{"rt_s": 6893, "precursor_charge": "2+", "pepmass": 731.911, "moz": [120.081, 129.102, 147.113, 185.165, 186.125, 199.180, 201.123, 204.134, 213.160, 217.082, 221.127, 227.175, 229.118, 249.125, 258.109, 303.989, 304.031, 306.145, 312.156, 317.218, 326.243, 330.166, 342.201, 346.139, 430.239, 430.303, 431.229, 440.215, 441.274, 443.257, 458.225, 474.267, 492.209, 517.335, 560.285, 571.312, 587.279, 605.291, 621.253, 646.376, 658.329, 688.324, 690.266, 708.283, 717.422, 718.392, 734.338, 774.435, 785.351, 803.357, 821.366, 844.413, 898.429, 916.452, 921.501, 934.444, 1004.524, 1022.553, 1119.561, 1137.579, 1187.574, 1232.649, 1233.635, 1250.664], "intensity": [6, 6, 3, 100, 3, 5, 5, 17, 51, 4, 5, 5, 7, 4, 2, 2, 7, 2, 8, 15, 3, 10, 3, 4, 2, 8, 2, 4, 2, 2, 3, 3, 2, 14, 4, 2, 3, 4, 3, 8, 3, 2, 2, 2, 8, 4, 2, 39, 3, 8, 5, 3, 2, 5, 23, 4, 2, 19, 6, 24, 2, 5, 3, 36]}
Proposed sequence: VILDTFGAESLLGK
Probability correct: 99%
Mods: none | Backbone bonds with an ion: 12 of 13 | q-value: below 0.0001 | Precursor neutral mass: 1461.807 Da
Peak identities:
m/z 147.113: y1
m/z 204.134: y2
m/z 317.218: y3
m/z 430.303: y4
m/z 517.335: y5
m/z 646.376: y6
m/z 717.422: y7
m/z 774.435: y8
m/z 921.501: y9
m/z 1022.553: y10
m/z 1137.579: y11
m/z 1250.664: y12
m/z 213.160: b2
m/z 326.243: b3
m/z 441.274: b4
m/z 129.102: y1-H2O
m/z 186.125: y2-H2O
m/z 1119.561: y11-H2O
m/z 560.285: y11-H2O^2
m/z 1232.649: y12-H2O
m/z 1233.635: y12-NH3
m/z 185.165: a2
m/z 199.180: internal IL-CO
m/z 201.123: internal SL
m/z 217.082: internal DT
m/z 221.127: internal TF-CO
m/z 227.175: internal IL
m/z 229.118: internal LD
m/z 249.125: internal TF
m/z 258.109: internal GAE
m/z 306.145: internal TFG
m/z 312.156: internal LDT-H2O
m/z 330.166: internal LDT
m/z 342.201: internal ILD
m/z 120.081: immonium F

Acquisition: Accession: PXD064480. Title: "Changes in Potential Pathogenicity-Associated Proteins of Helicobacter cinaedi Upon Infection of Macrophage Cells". The sample analysed here came from Helicobacter cinaedi CCUG 18818 = ATCC BAA-847. Recorded for this sample: strain: ATCC BAA-847. The enzyme used for digestion was trypsin. For these measurements the instrument was Q Exactive HF.